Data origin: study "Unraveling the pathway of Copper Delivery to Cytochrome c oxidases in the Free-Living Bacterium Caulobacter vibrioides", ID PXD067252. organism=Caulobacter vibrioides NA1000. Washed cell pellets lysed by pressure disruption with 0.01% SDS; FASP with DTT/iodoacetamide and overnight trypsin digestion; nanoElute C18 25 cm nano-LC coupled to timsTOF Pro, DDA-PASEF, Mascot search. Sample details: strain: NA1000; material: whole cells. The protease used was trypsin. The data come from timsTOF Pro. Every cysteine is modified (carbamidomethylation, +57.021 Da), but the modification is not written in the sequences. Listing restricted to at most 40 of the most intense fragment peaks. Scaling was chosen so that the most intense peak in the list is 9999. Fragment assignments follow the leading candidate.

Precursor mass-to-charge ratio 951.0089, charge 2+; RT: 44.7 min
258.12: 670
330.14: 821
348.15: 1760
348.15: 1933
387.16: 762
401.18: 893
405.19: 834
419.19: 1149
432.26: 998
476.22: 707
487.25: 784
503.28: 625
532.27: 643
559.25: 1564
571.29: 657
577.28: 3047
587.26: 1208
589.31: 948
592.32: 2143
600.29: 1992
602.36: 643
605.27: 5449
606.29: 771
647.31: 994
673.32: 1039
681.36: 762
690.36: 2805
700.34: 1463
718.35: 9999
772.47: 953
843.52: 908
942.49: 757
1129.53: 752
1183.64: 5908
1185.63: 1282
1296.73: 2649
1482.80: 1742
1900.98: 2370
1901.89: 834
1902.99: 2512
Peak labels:
432.26 → y4
602.36 → y6
772.47 → y8
1183.64 → y12
592.32 → y12++
1296.73 → y13
1482.80 → y14
348.15 → b3
419.19 → b4
605.27 → b5
718.35 → b6
1129.53 → b10
330.14 → b3-H2O
401.18 → b4-H2O
587.26 → b5-H2O
700.34 → b6-H2O
577.28 → a5
690.36 → a6
942.49 → precursor-NH3++
1900.98 → precursor
258.12 → internal AW
Candidate sequences: {"EAFAWLPQDAGLVAGTVR": "90%"}
PTMs: none
Molecular formula: C87H133N23O25
Theoretical neutral mass: 1899.9843 Da
Matched intensity: 70%
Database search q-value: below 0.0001
Protein match: ABC transporter, ATP-binding protein cydC (cydC, A0A0H3C4M4)
Taxon: Caulobacter vibrioides
Neutral mass: 1900.003 Da
Order not fixed by the main ion series: E1-F3, P7-A10, G11-L12, V13-A14, G15-R18